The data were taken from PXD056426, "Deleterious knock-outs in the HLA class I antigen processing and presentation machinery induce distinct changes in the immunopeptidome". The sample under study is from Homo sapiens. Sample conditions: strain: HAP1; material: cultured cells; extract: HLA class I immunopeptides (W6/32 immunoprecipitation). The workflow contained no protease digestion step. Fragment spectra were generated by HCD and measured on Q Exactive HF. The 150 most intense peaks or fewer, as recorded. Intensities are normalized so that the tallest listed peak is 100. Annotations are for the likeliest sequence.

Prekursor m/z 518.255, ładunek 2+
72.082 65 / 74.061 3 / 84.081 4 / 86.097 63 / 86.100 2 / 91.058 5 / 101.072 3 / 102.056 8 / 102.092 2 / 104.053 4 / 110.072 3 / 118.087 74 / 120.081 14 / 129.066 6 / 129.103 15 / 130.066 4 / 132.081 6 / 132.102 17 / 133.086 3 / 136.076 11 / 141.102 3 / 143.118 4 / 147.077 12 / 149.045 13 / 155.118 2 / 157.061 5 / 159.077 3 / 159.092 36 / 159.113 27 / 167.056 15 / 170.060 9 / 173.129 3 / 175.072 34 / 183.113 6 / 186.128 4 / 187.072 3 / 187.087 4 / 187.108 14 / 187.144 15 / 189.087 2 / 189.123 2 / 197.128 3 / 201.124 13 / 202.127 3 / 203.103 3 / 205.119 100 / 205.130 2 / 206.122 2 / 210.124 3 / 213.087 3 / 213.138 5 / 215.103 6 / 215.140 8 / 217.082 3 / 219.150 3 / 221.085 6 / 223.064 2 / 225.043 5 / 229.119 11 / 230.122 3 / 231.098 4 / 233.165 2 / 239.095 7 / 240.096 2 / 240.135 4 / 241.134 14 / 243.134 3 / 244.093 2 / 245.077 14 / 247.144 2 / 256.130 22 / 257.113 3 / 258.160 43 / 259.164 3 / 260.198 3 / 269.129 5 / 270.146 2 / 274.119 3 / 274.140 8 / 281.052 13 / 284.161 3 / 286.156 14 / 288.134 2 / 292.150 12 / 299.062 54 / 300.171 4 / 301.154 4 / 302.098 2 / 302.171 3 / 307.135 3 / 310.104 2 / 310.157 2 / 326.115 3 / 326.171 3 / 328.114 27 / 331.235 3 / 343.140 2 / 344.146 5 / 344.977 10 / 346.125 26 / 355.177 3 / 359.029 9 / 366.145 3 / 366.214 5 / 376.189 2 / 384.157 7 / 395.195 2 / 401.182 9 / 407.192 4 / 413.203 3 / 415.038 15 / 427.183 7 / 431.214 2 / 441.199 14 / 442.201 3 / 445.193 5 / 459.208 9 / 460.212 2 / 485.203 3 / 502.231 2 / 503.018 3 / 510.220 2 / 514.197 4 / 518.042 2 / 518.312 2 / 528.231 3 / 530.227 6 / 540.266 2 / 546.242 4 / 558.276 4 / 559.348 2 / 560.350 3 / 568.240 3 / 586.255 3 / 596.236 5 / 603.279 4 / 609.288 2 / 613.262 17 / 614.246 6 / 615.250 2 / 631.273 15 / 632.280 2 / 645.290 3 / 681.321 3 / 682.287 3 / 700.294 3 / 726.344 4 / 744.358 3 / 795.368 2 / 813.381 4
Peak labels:
m/z 118.09: y1
m/z 205.12: y2
m/z 292.15: y3
m/z 286.16: b2
m/z 401.18: b3
m/z 530.23: b4
m/z 631.27: b5
m/z 744.36: b6
m/z 187.11: y2-18
m/z 274.14: y3-18
m/z 613.26: b5-18
m/z 726.34: b6-18
m/z 813.38: b7-18
m/z 258.16: a2
m/z 502.23: a4
m/z 603.28: a5
m/z 147.08: int. SS-28
m/z 157.06: int. SS-18
m/z 173.13: int. LS-28
m/z 175.07: int. SS
m/z 183.11: int. LS-18
m/z 187.14: int. TL-28
m/z 197.13: int. TL-18
m/z 201.12: int. LS
m/z 203.10: int. ET-28
m/z 213.09: int. ET-18
m/z 215.10: int. VD
m/z 215.14: int. TL
m/z 217.08: int. DE-28
m/z 231.10: int. ET
m/z 245.08: int. DE
m/z 284.16: int. TLS-18
m/z 302.17: int. TLS
m/z 328.11: int. DET-18
m/z 344.15: int. VDE
m/z 346.13: int. DET
m/z 431.21: int. ETLS
m/z 445.19: int. VDET
m/z 459.21: int. DETL
m/z 72.08: imm. V
m/z 74.06: imm. T
m/z 86.10: imm. L/I
m/z 102.06: imm. E
m/z 159.09: imm. W
m/z 202.13: int. LS M+1
m/z 206.12: y2 M+1
m/z 259.16: a2 M+1
m/z 460.21: int. DETL M+1
m/z 632.28: b5 M+1
Sequence: WVDETLSSV
Assignment confidence: 99%
Mods: none; Molecular formula: C46H70N10O17; Theoretical neutral mass: 1034.4920 Da; Share of listed intensity explained: 57%; Bonds covered: 7 of 8; Organism: Homo sapiens; Residues the ladder does not order: W1-V2